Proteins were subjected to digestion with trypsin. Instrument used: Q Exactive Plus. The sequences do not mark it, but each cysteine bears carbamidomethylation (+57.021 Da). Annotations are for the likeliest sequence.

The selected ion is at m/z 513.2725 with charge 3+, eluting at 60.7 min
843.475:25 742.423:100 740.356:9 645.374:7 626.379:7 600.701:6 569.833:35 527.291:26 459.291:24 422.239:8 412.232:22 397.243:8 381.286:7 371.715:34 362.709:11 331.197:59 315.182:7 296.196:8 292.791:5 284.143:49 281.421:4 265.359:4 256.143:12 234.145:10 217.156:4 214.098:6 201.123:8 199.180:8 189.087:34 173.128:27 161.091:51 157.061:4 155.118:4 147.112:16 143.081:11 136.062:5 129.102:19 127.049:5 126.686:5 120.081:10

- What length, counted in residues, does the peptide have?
  13 residues in total.

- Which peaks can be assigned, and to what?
  y1 (147.112), y2 (234.145), y3 (331.197), y4 (459.291), y5 (645.374), y6 (742.423), y6^2+ (371.715), y7 (843.475), y7^2+ (422.239), b2 (189.087), y1-H2O (129.102), y6-H2O^2+ (362.709), y10-H3PO4^2+ (569.833), y11-H3PO4^2+ (626.379), b4-H2O (397.243), a2 (161.091), int(SI-CO) (173.128), int(SI) (201.123), int(WK) (315.182), int(PWK) (412.232)

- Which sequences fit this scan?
  TSIIS[Phospho]LTPWKPSK
Confidence: 99%

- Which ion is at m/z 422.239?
  m/z 422.239 is identified as y7^2+, representing the last 7 residues (TPWKPSK), charge 2+.

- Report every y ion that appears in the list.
  y1, y2, y3, y4, y5, y6 and y7.

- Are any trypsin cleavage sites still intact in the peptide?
  It has none.